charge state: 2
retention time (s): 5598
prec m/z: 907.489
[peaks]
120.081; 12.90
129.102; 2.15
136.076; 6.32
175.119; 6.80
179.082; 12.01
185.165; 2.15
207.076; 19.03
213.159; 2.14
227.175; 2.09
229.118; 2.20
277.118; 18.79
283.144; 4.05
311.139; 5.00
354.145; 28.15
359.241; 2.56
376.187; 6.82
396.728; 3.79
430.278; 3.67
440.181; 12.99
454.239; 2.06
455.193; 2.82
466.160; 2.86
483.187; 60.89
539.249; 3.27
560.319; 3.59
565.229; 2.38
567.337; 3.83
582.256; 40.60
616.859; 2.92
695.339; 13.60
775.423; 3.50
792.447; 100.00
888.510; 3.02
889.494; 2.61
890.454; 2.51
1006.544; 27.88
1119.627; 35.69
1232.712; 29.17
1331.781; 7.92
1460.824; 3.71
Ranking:
#1 (+43.01)-YFEVILVDPQHAAIR | high
Modified residues: carbamylation on the N-terminus; Molecular formula: C84H128N22O23; Intensity explained: 92%; Bonds covered: 12 of 14; Precursor neutral mass: 1812.963 Da; Residues whose order the peaks leave open: P9-Q10, A13-I14
Marked peaks: y1 +R = 175.119, y3 +AI = 359.241, y4 +A = 430.278, y5 +H = 567.337, y7 +PQ = 792.447, y7++ = 396.728, y8++ +D = 454.239, y9 +V = 1006.544, y10 +L = 1119.627, y10++ = 560.319, y11 +I = 1232.712, y11++ = 616.859, y12 +V = 1331.781, y13 +E = 1460.824, b1 +(+43.01)-Y = 207.076, b2 +F = 354.145, b3 +E = 483.187, b4 +V = 582.256, b5 +I = 695.339, y7-NH3 = 775.423, y8-NH3 = 890.454, a1 = 179.082, a3 = 455.193, internal VI-CO = 185.165, internal VI = 213.159, internal IL = 227.175, internal EV = 229.118, internal FE = 277.118, internal FEV = 376.187, immonium F = 120.081, immonium Y = 136.076

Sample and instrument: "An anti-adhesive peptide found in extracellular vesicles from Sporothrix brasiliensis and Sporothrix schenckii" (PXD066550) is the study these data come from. Organism(s): Sporothrix sp. Extracellular vesicles were isolated from two sporotrichosis agents, Sporothrix brasiliensis and Sporothrix schenckii, grown on solid medium, and their protein cargo was characterised by label-free proteomics to find shared and species-specific components. Three biological replicates per species were run, mostly in technical duplicate. Peptides were generated by digestion with trypsin. Run on Orbitrap Exploris 480, fragmented with HCD.